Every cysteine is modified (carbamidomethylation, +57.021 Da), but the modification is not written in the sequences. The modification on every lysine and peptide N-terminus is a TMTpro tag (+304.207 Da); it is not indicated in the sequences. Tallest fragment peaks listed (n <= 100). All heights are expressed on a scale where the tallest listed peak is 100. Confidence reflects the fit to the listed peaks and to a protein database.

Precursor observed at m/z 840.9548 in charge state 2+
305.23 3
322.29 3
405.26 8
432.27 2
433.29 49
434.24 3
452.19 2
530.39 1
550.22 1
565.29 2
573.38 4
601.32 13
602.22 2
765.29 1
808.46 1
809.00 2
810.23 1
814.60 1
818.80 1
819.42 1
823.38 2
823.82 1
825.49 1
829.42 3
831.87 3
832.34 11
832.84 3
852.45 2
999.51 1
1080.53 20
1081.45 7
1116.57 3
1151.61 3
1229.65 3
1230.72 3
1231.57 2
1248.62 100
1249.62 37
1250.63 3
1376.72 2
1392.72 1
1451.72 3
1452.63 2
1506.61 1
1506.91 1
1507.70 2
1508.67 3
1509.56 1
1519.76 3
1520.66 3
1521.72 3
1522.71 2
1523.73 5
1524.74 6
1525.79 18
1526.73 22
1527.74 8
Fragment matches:
| m/z | ion |
|---|---|
| 452.19 | y3 +YNR |
| 565.29 | y4 +L |
| 1080.53 | y9 |
| 1151.61 | y10 +A |
| 1248.62 | y11 +P |
| 433.29 | b1 +Q |
| 601.32 | b3 +PA |
| 829.42 | b5 +PM |
| 1116.57 | b8 +STV |
| 1229.65 | b9 +L |
| 1392.72 | b10 +Y |
| 999.51 | b7-18 |
| 405.26 | a1 |
| 573.38 | a3 |
| 831.87 | parent-18(2+) |
| 602.22 | b3 M+1 |
| 1081.45 | y9 M+1 |
| 1249.62 | y11 M+1 |
Peptide call: QPAPMSTVLYNR 0.99
Precursor mass error: -2.3 ppm | Bond coverage: 7 of 11 | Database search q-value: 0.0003 | From protein: NudC domain-containing protein 1 (NUDCD1, Q96RS6) | Residues: 522-533 | Protein's organism: Homo sapiens

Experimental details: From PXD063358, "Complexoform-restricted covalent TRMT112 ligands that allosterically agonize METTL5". The analysed material came from Homo sapiens. Recorded for this sample: strain: Ramos; material: cells; extract: streptavidin enrichment of probe-labelled proteins (protein-directed ABPP); method: TMT multiplex, MS3, Orbitrap; multiplexed conditions: DMSO or competitors FWG-1A, FWG-1B, FWG-2A, FWG-2B (50 µM, 3 h) followed by alkyne probes FWG-3A, FWG-3B, FWG-4A, FWG-4B (10 µM, 1 h); fraction: 09. For digestion, trypsin was used. Method used for fragmentation: CID. Expect fragment mass errors of up to 0.5 m/z.